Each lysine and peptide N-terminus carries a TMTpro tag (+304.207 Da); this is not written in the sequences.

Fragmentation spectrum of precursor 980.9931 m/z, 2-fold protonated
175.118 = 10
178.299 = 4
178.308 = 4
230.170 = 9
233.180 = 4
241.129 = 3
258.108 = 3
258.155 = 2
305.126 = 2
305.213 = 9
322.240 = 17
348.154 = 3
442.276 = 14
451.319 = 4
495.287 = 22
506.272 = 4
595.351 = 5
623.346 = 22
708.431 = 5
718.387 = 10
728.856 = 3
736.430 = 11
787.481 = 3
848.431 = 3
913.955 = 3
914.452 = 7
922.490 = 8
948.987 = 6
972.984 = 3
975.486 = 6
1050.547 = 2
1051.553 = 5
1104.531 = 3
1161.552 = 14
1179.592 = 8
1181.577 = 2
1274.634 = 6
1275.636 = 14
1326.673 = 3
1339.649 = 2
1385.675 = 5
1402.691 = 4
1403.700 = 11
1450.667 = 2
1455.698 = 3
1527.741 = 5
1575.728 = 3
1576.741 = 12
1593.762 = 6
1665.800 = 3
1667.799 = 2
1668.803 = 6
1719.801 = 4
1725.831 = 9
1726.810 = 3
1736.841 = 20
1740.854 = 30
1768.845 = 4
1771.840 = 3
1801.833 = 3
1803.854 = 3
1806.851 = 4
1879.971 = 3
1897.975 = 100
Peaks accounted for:
- 175.118: y(1) +R
- 506.272: y(4) +ALM(+15.99)
- 495.287: b(1) +W(+3.99)
- 623.346: b(2) +Q
- 736.430: b(3) +I
- 922.490: b(5) +GE
- 1050.547: b(6) +Q
- 1179.592: b(7) +E
- 1326.673: b(8) +F
- 1455.698: b(9) +E
- 258.155: y(2)-CH4SO
- 305.126: y(2)-NH3
- 442.276: y(4)-CH4SO
- 718.387: y(6)-CH4SO
- 975.486: y(8)-CH4SO
- 1104.531: y(9)-CH4SO
- 1161.552: y(10)-CH4SO
- 1274.634: y(11)-CH4SO
- 1402.691: y(12)-CH4SO
- 1768.845: b(12)-H2O
- 595.351: a(2)
- 708.431: a(3)
- 948.987: precursor-CH4SO^2
- 348.154: int(FEA)
- 305.213: whole tag
Interpretation: W(+3.99)QIGEQEFEALM(+15.99)R [90%]
Formula: C80[13C]7H134N20[15N]2O27S
Monoisotopic mass: 1959.9685 Da
Error: +1.6 ppm
Share of listed intensity explained: 36%
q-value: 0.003
Source protein: Alpha-adducin (Add1, Q9QYC0)
Residues: 370-382
Protein's organism: Mus musculus
Measured neutral mass: 1959.972 Da
Residues whose order the peaks leave open: G4-E5, A10-M12

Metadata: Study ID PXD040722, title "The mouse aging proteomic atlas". Sample origin: Mus musculus. Recorded for this sample: strain: C57BL/6J; genotype: wild type; mixed in run: ages 6, 15, 24 and 30 months. Protease: trypsin. Instrument: Orbitrap Fusion Lumos.